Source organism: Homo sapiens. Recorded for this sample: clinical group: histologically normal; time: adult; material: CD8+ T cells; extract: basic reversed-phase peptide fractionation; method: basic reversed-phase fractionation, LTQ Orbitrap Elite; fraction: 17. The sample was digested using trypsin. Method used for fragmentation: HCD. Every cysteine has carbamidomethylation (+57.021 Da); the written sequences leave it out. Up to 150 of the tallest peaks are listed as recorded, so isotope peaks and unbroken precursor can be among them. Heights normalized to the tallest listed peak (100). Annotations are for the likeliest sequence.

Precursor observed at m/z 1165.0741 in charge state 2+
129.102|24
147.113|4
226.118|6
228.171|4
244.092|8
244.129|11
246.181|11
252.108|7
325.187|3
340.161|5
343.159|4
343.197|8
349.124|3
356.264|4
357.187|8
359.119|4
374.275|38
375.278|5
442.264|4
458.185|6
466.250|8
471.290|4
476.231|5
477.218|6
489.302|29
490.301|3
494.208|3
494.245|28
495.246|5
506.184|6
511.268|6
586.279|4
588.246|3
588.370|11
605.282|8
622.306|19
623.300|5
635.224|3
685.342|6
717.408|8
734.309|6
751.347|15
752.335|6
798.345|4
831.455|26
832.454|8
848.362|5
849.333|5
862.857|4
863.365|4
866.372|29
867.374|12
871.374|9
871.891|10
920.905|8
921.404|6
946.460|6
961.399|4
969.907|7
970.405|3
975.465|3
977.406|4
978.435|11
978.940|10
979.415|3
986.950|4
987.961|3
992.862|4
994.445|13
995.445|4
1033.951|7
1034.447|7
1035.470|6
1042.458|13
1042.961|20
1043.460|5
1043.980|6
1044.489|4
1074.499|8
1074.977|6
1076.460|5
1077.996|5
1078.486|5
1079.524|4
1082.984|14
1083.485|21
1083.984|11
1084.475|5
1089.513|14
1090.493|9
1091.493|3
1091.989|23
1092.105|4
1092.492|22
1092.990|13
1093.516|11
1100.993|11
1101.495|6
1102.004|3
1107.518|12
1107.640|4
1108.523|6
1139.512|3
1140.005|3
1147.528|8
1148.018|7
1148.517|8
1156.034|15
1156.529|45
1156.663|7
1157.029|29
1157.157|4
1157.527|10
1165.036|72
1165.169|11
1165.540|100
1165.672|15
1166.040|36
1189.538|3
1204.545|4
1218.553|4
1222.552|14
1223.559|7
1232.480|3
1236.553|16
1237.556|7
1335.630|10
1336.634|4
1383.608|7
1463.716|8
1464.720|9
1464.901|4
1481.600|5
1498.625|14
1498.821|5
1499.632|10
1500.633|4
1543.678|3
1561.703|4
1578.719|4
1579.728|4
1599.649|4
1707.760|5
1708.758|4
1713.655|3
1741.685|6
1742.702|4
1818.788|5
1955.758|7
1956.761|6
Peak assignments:
- 147.113: y1
- 246.181: y2
- 374.275: y3
- 489.302: y4
- 588.370: y5
- 717.408: y6
- 831.455: y7
- 357.187: b3
- 494.245: b4
- 622.306: b5
- 751.347: b6
- 866.372: b7
- 978.435: b16 2+
- 129.102: y1-H2O
- 228.171: y2-H2O
- 356.264: y3-H2O
- 471.290: y4-H2O
- 226.118: b2-NH3
- 340.161: b3-NH3
- 476.231: b4-H2O
- 477.218: b4-NH3
- 605.282: b5-NH3
- 848.362: b7-H2O
- 466.250: a4
- 343.159: NEV internal
- 343.197: VDK internal
- 359.119: DNE internal
- 442.264: VDKV internal
- 458.185: DNEV internal
- 494.208: NNHQ internal
- 506.184: EFDN internal
- 375.278: y3 13C
- 490.301: y4 13C
- 495.246: b4 13C
- 832.454: y7 13C
- 867.374: b7 13C
- 978.940: b16 2+ 13C
Top candidate: KNNHQEDKIEFDNEVDKVK
Conf.: 99%
Close rivals: none
Modifications: none
Cleavages seen: 12 of 18